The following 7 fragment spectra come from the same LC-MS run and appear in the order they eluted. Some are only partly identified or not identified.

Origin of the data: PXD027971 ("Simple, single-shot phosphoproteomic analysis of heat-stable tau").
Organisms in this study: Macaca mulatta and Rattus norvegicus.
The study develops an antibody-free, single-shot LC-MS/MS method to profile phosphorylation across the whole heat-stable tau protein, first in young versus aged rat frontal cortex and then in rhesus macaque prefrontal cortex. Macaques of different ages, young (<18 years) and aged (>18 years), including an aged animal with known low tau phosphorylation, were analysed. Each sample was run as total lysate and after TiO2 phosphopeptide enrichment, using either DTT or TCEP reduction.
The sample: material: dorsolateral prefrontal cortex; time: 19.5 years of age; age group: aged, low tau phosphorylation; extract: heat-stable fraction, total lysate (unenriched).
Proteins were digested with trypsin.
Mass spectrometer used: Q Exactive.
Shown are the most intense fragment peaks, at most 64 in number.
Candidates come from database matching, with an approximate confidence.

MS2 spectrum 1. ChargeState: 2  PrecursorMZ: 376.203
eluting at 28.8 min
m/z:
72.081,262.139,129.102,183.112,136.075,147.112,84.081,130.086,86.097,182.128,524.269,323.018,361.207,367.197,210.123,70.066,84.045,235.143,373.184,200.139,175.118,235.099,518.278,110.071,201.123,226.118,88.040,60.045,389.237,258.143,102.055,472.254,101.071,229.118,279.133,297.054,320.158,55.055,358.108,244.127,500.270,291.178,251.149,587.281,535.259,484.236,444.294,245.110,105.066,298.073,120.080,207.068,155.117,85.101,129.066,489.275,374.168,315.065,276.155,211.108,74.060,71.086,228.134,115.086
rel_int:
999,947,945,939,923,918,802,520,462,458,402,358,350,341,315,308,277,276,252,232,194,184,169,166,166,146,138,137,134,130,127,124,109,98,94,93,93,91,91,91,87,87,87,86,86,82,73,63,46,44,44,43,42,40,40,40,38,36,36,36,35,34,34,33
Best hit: no peptide assigned

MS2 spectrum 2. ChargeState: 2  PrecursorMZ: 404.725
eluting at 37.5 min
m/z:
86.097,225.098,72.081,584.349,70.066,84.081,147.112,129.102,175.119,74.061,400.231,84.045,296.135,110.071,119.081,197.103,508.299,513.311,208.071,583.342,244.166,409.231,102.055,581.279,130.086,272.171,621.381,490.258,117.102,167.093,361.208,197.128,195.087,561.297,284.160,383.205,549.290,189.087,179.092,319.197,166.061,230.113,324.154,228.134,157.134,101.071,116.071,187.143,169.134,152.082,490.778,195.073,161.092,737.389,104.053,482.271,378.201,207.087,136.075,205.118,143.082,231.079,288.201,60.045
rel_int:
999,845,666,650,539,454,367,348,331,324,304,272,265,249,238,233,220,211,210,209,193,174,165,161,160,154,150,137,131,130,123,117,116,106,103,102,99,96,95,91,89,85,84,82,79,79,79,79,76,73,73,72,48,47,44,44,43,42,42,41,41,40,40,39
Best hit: not identified

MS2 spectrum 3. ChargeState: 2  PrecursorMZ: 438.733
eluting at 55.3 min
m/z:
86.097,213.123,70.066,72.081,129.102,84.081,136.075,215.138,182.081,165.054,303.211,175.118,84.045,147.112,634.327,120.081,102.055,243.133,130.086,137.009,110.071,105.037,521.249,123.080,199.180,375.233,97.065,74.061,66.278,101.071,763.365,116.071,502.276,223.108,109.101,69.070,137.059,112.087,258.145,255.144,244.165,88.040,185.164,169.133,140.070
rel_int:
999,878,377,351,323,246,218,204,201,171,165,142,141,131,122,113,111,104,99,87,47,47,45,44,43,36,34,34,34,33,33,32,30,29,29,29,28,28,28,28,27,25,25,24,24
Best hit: no reliable match

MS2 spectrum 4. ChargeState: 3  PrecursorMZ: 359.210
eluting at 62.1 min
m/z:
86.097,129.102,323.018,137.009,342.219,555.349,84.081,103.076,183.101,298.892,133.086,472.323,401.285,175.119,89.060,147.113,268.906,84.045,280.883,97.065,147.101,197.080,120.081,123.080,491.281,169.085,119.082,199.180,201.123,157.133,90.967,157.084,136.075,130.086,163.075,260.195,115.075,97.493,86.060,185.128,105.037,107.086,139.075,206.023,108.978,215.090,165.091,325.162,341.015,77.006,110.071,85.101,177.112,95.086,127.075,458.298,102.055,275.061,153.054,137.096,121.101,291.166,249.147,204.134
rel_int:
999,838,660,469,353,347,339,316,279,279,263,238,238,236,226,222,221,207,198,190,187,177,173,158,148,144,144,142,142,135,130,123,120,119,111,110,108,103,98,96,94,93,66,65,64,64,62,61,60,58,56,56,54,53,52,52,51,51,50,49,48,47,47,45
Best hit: TQYKPPTLK
Probability: 85%
Competing matches: -
Annotation:
- Imm-Q-NH3, 84.045
- Imm-K-NH3, 84.081
- Imm-L/I, 86.097
- y(1)-H2O, 129.102
- y(1)-NH3, 130.086
- Imm-Y, 136.075
- y(1), 147.113
- y(2), 260.195
- y(6)^2, 342.219
- y(4), 458.298
- y(5), 555.349

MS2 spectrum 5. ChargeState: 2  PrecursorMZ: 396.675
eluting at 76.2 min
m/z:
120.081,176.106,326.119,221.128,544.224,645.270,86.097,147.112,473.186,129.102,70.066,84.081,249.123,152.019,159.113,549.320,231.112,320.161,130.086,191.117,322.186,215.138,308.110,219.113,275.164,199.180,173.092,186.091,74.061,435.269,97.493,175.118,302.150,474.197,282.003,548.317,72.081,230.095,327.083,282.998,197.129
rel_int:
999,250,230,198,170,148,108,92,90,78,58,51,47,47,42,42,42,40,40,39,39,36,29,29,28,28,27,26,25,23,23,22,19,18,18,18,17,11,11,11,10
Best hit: no confident match

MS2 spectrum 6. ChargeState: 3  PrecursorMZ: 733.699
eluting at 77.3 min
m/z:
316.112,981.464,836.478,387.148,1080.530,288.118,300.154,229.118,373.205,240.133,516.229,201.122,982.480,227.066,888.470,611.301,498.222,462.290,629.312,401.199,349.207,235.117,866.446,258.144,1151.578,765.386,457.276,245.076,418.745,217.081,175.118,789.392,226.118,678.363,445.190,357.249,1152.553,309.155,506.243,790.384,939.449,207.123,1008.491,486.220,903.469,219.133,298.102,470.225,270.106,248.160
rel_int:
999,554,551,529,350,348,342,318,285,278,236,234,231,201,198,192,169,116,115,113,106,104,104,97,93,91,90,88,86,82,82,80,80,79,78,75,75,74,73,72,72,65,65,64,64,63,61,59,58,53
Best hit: no reliable match

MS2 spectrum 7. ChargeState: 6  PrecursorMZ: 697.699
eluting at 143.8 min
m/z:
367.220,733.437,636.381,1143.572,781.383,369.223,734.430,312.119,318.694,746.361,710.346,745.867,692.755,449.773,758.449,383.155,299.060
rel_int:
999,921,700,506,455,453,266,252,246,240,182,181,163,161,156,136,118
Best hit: unknown